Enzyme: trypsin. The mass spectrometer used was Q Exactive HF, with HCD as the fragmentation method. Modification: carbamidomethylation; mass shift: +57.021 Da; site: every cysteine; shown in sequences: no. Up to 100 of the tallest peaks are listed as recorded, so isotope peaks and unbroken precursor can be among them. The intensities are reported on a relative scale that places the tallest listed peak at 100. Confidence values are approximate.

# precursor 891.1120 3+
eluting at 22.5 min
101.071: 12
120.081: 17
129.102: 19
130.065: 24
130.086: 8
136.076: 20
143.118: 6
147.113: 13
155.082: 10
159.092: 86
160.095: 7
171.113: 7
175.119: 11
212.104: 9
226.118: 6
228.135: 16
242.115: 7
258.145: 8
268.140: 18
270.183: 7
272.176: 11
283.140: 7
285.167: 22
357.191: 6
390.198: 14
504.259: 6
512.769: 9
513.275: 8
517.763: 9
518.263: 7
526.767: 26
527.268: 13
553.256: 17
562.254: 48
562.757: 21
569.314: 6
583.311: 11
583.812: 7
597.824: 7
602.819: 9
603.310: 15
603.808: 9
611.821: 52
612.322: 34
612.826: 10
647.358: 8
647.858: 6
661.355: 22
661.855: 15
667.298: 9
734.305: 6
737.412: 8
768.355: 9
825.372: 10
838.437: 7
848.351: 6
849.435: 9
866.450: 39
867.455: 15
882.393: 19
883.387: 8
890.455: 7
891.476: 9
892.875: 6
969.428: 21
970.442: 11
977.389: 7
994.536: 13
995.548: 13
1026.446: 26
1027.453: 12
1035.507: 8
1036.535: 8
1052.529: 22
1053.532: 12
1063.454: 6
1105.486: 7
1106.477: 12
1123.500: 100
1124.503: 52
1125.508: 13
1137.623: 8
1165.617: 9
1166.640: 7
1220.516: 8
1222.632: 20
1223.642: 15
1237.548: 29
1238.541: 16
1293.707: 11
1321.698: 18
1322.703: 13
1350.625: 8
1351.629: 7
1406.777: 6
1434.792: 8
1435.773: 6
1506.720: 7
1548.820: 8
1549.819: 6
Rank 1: QRPGQGLEWIGVINPGSGGTNYNEK
Assignment confidence: 99%
Modifications: none; Elemental formula: C116H179N35O38; Calculated mass: 2670.3150 Da; Precursor error: -0.3 ppm; Explained intensity: 83%; Cleavages seen: 18 of 24; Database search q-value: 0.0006; Neutral mass: 2670.314 Da
Peak identities: y11 1123.500, imm W 159.092, b11²⁺ 611.821, y11+i 1124.503, y11²⁺ 562.254, b8 866.450, b11²⁺+i 612.322, y12 1237.548, y10 1026.446, b9²⁺ 526.767, b2 285.167, b9 1052.529, b12²⁺ 661.355, y11²⁺+i 562.757, y9 969.428, imm Y 136.076, b11 1222.632, y8 882.393, y1-H2O 129.102, b2-NH3 268.140, b12 1321.698, y4 553.256, y12+i 1238.541, internal-IN 228.135, b11-NH3²⁺ 603.310, b11+i 1223.642, b8+i 867.455, b12²⁺+i 661.855, y3 390.198, b9²⁺+i 527.268, b12+i 1322.703, y1 147.113, y11+2i 1125.508, y11-NH3 1106.477, a1 101.071, y10+i 1027.453, b9+i 1053.532, a12 1293.707, b10²⁺ 583.311, y7 825.372, internal-PG 155.082, b11²⁺+2i 612.826, y6 768.355, b11-H2O²⁺ 602.819, y5 667.298, b10 1165.617, b11-NH3²⁺+i 603.808, internal-NP 212.104, b9-H2O²⁺ 517.763, a10 1137.623, b7 737.412, y1-NH3 130.086, b14 1548.820, y13 1350.625, b13 1434.792, y12-NH3 1220.516, b9-NH3 1035.507, y2-H2O 258.145, y15 1506.720, b10²⁺+i 583.812, internal-GL 171.113, y11-H2O 1105.486, imm W+i 160.095, internal-PGS 242.115, internal-IGV 270.183, y13+i 1351.629, b9-H2O²⁺+i 518.263, internal-PGQ 283.140, b14+i 1549.819, internal-GL-CO 143.118, internal-WIG 357.191